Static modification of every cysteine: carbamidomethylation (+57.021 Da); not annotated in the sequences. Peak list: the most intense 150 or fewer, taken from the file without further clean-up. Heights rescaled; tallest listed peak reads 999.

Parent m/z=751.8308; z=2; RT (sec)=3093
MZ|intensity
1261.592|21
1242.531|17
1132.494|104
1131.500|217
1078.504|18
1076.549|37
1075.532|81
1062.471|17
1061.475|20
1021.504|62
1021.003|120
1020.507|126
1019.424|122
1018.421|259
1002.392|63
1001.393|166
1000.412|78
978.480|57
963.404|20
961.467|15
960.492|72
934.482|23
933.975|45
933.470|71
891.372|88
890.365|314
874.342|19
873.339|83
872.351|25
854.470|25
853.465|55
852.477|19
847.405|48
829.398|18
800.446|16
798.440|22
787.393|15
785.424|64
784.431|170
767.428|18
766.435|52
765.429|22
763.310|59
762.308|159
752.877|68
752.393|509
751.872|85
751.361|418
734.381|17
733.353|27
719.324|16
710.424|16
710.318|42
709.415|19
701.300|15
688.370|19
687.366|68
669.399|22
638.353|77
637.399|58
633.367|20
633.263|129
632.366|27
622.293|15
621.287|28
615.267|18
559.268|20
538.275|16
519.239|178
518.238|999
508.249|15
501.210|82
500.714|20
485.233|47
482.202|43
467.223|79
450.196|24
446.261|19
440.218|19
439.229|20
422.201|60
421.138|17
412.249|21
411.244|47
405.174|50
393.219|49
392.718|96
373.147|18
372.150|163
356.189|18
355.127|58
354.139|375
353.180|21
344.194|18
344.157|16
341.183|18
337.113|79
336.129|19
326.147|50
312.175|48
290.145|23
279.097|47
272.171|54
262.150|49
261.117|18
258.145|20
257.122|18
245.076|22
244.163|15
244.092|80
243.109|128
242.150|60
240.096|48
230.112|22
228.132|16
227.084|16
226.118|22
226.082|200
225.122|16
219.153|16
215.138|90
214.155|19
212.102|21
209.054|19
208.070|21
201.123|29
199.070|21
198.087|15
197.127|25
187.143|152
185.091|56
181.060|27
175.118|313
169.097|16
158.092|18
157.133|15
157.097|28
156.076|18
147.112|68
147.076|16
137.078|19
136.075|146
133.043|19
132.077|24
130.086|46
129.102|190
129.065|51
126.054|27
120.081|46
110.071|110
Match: ENQLQQEDPMDR
Certainty: confident
Formula: C59H95N19O25S; Protein match: Rab GTPase-activating protein 1-like (Rabgap1l, A6H6A9); Taxon: Mus musculus; Measured neutral mass: 1501.647 Da
Assignments: y1-NH3 (158.092) | y1 (175.118) | internal QL-CO (214.155) | b2-H2O (226.082) | b2-H2O iso1 (227.084) | internal QL (242.150) | internal NQ (243.109) | b2 (244.092) | internal ED (245.076) | internal QQ (257.122) | y2 (290.145) | a3 (344.157) | b3-H2O (354.139) | b3-NH3 (355.127) | internal NQL (356.189) | b3 (372.150) | y6-NH3++ (373.147) | b4-H2O (467.223) | b4 (485.233) | y8-H2O++ (500.714) | y4-NH3 (501.210) | y4 (518.238) | y4 iso1 (519.239) | y5 (633.263) | y6 (762.308) | y6 iso1 (763.310) | y7-H2O (872.351) | y7-NH3 (873.339) | y7-NH3 iso1 (874.342) | y7 (890.365) | y7 iso1 (891.372) | y8-H2O (1000.412) | y8-NH3 (1001.393) | y8-NH3 iso1 (1002.392) | y8 (1018.421) | y8 iso1 (1019.424) | y9 (1131.500) | y9 iso1 (1132.494) | y10-NH3 (1242.531)

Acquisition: This sample is of Mus musculus origin. The sample: material: whole brain; genotype: microglia-specific Grb2 knockout (Cx3cr1-Cre Grb2 fl/fl); health: hydrocephalus. Protein cleavage by trypsin. MS/MS on Q Exactive Plus, fragmentation by HCD.